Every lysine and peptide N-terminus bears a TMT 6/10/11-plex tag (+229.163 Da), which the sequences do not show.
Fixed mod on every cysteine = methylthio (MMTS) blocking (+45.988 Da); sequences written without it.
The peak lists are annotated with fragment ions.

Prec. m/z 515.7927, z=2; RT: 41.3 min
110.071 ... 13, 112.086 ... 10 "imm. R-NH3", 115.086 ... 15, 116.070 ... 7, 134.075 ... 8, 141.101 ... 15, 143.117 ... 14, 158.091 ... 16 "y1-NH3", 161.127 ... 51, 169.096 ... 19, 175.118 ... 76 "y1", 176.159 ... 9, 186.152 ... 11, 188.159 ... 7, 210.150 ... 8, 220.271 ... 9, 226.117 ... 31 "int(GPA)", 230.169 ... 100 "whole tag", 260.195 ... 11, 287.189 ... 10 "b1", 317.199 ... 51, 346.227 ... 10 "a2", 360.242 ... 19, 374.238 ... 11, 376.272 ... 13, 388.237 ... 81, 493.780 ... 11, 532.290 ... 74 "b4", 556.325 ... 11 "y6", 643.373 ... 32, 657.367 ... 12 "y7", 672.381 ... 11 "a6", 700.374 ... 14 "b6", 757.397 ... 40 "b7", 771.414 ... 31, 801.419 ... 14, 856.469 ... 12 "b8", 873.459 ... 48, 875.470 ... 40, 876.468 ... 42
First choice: GSTGPAGVR
P(correct): 99%
Other contenders: none
Chemical formula: C40[13C]4H76N13[15N]O14
Monoisotopic mass: 1029.5770 Da
Mass error: -6.0 ppm
Intensity explained: 42%
Cleavages seen: 7 of 8
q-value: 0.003
From protein: Collagen alpha-2(I) chain (Col1a2, P02466)
Organism: Rattus norvegicus

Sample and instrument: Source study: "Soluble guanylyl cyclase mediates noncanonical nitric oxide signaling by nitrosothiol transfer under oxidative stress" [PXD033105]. Species listed for the study: Mus musculus and Rattus norvegicus. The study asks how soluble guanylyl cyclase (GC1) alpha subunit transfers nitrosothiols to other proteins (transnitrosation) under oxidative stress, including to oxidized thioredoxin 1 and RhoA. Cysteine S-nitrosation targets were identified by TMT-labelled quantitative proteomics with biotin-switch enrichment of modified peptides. Digestion was done with trypsin. Acquisition instrument: Q Exactive HF.